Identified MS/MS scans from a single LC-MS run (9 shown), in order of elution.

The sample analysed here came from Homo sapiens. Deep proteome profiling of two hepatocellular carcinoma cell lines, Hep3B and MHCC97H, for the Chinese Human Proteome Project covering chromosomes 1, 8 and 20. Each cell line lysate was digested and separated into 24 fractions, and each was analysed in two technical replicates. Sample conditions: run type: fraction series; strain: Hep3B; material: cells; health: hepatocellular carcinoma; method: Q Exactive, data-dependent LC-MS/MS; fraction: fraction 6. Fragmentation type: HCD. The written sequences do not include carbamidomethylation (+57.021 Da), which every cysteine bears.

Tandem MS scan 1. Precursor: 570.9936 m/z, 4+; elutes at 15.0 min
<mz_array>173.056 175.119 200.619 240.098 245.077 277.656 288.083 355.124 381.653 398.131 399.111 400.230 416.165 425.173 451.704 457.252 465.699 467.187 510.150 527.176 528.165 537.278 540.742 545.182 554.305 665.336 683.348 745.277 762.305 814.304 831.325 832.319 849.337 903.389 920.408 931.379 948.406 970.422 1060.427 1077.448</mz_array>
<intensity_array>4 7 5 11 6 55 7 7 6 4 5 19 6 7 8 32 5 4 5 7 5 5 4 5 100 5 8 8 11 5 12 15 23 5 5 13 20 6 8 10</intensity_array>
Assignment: (ac)-M(ox)REDYDSVEQDGDEPGPQR (very likely)
Annotation: internal DG = 173.056, y(1) = 175.119, y(3)++ = 200.619, internal ED = 245.077, y(5)++ = 277.656, internal DGD = 288.083, y(3) = 400.230, y(4) = 457.252, y(5)-NH3 = 537.278, y(10)-H2O++ = 540.742, y(5) = 554.305, y(6)-H2O = 665.336, y(6) = 683.348, y(9) = 970.422

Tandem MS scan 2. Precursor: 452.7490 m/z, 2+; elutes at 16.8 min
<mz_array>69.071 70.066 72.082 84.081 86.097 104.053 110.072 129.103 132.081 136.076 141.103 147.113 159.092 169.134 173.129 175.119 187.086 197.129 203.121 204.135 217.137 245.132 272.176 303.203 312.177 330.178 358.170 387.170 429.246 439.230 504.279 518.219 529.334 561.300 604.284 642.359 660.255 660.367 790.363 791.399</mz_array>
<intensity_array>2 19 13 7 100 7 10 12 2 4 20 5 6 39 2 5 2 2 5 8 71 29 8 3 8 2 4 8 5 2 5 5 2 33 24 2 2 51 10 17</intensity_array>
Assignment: IMVGSGGVGK (near certain)
Annotation: imm(V) = 72.082, imm(K-NH3) = 84.081, imm(L/I) = 86.097, imm(M) = 104.053, y(1)-H2O = 129.103, y(1) = 147.113, y(2) = 204.135, a(2) = 217.137, b(2) = 245.132, y(3) = 303.203, y(6) = 504.279, y(7) = 561.300, y(8)-H2O = 642.359, y(8) = 660.367

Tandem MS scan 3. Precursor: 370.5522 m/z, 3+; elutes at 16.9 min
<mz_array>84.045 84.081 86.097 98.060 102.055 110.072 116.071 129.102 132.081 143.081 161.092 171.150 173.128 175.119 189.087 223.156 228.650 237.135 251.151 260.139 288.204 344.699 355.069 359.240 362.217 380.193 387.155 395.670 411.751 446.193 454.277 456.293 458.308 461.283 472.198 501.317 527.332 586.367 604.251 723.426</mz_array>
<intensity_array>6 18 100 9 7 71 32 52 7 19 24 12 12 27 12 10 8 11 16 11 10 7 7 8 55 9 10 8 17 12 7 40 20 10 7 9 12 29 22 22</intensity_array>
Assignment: STVVHQGLIR (near certain)
Annotation: imm(Q-NH3) = 84.045, imm(L/I) = 86.097, imm(H) = 110.072, a(2) = 161.092, y(1) = 175.119, b(2) = 189.087, internal VH = 237.135, y(2) = 288.204, y(6)++ = 362.217, y(7)++ = 411.751, y(4) = 458.308, y(8)++ = 461.283, y(5) = 586.367, y(6) = 723.426

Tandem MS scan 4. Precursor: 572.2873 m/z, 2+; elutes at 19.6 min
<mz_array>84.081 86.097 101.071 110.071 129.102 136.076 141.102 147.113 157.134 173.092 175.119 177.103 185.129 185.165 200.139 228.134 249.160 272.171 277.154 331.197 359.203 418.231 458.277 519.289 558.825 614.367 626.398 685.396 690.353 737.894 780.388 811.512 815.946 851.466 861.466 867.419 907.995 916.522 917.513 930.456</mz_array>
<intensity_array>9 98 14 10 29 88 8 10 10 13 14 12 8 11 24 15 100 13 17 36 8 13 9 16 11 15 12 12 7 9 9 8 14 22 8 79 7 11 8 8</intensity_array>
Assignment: YISNTFSPSK (near certain)
Annotation: imm(K-NH3) = 84.081, imm(L/I) = 86.097, y(1)-H2O = 129.102, imm(Y) = 136.076, y(1) = 147.113, a(2) = 249.160, b(2) = 277.154, y(3) = 331.197, y(4) = 418.231, y(7) = 780.388, y(8) = 867.419

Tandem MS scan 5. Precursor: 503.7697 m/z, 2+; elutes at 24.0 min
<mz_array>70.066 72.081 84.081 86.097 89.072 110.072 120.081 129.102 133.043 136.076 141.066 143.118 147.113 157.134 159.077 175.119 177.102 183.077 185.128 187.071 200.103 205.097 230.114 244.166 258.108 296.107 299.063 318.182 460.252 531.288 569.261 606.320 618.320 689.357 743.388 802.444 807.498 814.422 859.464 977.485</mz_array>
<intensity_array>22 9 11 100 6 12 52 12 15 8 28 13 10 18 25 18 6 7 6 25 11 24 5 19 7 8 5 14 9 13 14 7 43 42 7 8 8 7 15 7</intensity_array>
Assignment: FGLASAAVDR (near certain)
Annotation: imm(V) = 72.081, imm(L/I) = 86.097, imm(F) = 120.081, internal AS-H2O = 141.066, internal LA-CO = 157.134, internal AS = 159.077, y(1) = 175.119, a(2) = 177.102, internal LA = 185.128, b(2) = 205.097, internal ASA = 230.114, b(3) = 318.182, y(4) = 460.252, y(5) = 531.288, b(7) = 618.320, y(7) = 689.357, y(8) = 802.444, y(9) = 859.464
Probably mixed in: ADALCYAHTFNPK, 3+, precursor 503.24. Ions: y(1) = 147.113, b(2) = 187.071, y(2) = 244.166, b(3) = 258.108, y(6) = 743.388, y(7) = 814.422, y(8) = 977.485

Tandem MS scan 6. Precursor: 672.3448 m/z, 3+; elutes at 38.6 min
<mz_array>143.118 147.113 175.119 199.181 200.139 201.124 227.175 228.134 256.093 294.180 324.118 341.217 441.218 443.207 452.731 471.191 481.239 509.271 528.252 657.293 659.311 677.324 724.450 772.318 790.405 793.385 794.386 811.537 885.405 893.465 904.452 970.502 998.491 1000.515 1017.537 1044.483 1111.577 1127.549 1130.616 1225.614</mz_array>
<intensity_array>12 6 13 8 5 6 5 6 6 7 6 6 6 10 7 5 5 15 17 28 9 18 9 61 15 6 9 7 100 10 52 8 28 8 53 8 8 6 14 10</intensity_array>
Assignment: KGFDQTINLILDESHER (near certain)
Annotation: y(1) = 175.119, internal LI-CO = 199.181, internal IN-CO = 200.139, internal LI = 227.175, internal IN = 228.134, internal INL = 341.217, y(3) = 441.218, y(7)++ = 443.207, b(8)++ = 452.731, b(9)++ = 509.271, y(4) = 528.252, y(5) = 657.293, b(6)-H2O = 659.311, b(6) = 677.324, y(6) = 772.318, b(7) = 790.405, y(7) = 885.405, b(8) = 904.452, y(8) = 998.491, b(9)-NH3 = 1000.515, b(9) = 1017.537, y(9) = 1111.577, b(10) = 1130.616, y(10) = 1225.614

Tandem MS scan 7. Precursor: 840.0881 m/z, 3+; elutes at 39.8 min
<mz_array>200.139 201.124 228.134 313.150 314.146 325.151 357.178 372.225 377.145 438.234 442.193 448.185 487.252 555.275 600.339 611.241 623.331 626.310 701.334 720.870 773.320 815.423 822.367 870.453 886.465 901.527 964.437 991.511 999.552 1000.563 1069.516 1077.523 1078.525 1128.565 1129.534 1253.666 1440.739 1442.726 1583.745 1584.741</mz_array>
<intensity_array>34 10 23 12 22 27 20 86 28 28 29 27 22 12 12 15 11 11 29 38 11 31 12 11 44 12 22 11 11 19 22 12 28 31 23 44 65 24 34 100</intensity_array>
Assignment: NLESSTGFQIPSQELASQIDPQK selected as M+1 (very likely)
Annotation: a(2) = 200.139, b(2) = 228.134, internal PSQ = 313.150, b(3) = 357.178, y(3) = 372.225, internal PSQE = 442.193, y(4) = 487.252, internal PSQEL = 555.275, y(5) = 600.339, y(13)++ = 720.870, y(7) = 815.423, y(8) = 886.465, b(9) = 964.437, y(9) = 999.552, y(9) M+1 = 1000.563, b(10) = 1077.523, b(10) M+1 = 1078.525, y(13) = 1440.739

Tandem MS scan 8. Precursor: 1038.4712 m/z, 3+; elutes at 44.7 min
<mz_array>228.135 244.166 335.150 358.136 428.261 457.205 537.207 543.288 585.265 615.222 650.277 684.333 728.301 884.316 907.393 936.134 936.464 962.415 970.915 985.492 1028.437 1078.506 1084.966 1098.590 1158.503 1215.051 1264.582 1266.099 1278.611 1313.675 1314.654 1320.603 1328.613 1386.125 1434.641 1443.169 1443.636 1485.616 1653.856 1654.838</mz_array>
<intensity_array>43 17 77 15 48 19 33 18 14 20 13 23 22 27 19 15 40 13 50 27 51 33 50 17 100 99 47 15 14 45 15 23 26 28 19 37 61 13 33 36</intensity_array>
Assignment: NLNDQVLFIDQGNRPLFEDMTDSDCR selected as M+1 (very likely)
Annotation: b(2) = 228.135, y(2) = 335.150, internal NDQ = 358.136, b(4) = 457.205, y(4) = 537.207, b(5) = 585.265, b(6) = 684.333, y(7) = 884.316, y(16)-NH3++ = 962.415, y(16)++ = 970.915, y(17)++ = 1028.437, y(18)++ = 1084.966, y(19)++ = 1158.503, y(20)++ = 1215.051, y(21)++ = 1264.582, y(22)++ = 1328.613, y(23)++ = 1386.125, y(24)-NH3++ = 1434.641, y(12) = 1485.616

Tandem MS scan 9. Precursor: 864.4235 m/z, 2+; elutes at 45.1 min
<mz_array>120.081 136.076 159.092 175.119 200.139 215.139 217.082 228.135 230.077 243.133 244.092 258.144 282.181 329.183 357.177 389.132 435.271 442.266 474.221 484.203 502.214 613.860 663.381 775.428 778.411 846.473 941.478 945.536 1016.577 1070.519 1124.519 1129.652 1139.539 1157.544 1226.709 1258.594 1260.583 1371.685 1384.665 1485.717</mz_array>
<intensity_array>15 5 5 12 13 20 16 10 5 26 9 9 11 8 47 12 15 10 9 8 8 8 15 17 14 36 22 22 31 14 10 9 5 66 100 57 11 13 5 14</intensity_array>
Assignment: LENLTSEYDLDLFR (very likely)
Annotation: imm(F) = 120.081, imm(Y) = 136.076, y(1) = 175.119, internal NL-CO = 200.139, a(2) = 215.139, internal SE = 217.082, internal NL = 228.135, b(2) = 243.133, internal EN = 244.092, a(3) = 329.183, b(3) = 357.177, y(3) = 435.271, y(5) = 663.381, y(6) = 778.411, y(7) = 941.478, y(8) = 1070.519, y(9)-H2O = 1139.539, y(9) = 1157.544, y(10) = 1258.594, y(11) = 1371.685, y(12) = 1485.717